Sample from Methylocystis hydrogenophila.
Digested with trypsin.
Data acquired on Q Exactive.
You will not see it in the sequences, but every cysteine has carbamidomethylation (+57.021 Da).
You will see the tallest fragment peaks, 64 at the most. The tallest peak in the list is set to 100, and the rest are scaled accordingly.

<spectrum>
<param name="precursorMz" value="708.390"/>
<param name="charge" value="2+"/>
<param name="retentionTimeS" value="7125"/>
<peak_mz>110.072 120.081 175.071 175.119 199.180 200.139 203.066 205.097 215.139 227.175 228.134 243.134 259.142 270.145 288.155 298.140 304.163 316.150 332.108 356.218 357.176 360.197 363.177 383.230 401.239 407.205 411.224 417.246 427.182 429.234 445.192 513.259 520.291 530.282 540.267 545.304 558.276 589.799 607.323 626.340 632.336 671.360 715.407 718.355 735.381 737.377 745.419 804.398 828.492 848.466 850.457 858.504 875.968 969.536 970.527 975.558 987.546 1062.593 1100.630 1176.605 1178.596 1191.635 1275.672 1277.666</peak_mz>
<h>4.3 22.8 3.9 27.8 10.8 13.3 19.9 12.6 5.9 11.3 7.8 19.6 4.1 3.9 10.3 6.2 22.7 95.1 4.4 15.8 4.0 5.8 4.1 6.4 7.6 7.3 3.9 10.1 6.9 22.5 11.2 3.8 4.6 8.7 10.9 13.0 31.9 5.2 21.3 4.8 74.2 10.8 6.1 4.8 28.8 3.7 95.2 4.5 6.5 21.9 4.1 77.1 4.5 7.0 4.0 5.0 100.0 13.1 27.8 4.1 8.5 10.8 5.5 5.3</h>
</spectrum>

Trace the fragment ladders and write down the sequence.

Given a precursor m/z of 708.390 and a charge of 2+, the neutral mass equals 1414.765 Da.

y ladder from the C-terminus, baseline water + proton = 19.018:
y1 175.119: +156.101 = R
y2 304.163: +129.044 = E
y3 417.246: +113.083 = L/I
y4 545.304: +128.058 = Q
y5 632.336: +87.032 = S
y6 745.419: +113.083 = L/I
y7 858.504: +113.085 = L/I
y8 987.546: +129.042 = E
y9 1100.630: +113.084 = L/I
The whole peptide (MH+) lies 315.14 above the last y ion, matching a gap, not read here

b ladder from the N-terminus, baseline proton = 1.007:
b2 203.066: +202.059 = a gap (could be A + M, or D + S, in either order)
b3 316.150: +113.084 = L/I
b4 429.234: +113.084 = L/I
b5 558.276: +129.042 = E
b6 671.360: +113.084 = L/I

Together the steps give [202.059 Da]LLELLSQLER, with each open stretch written as its mass. Leu and Ile weigh the same, so both are written L.

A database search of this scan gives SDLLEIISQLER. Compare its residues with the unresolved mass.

SD accounts for the 202.059 gap (calc. 202.059).
The whole peptide comes to 1414.767 Da, against 1414.765 measured.

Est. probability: 0.99
Fragment assignments: y(8) 987.546, y(6) 745.419, b(3) 316.150, y(7) 858.504, y(5) 632.336, b(5) 558.276, y(9) 1100.630, y(1) 175.119, y(2) 304.163, b(4) 429.234, b(2) 203.066, internal-LE 243.134, internal-LLE 356.218, y(4) 545.304, internal-LL 227.175, b(5)-H2O 540.267, internal-LL-CO 199.180, b(6) 671.360, a(3) 288.155, y(3) 417.246, a(5) 530.282, a(4) 401.239, y(8)-H2O 969.536, b(3)-H2O 298.140, internal-LE-CO 215.139, y(8)-NH3 970.527, a(2) 175.071, b(4)-H2O 411.224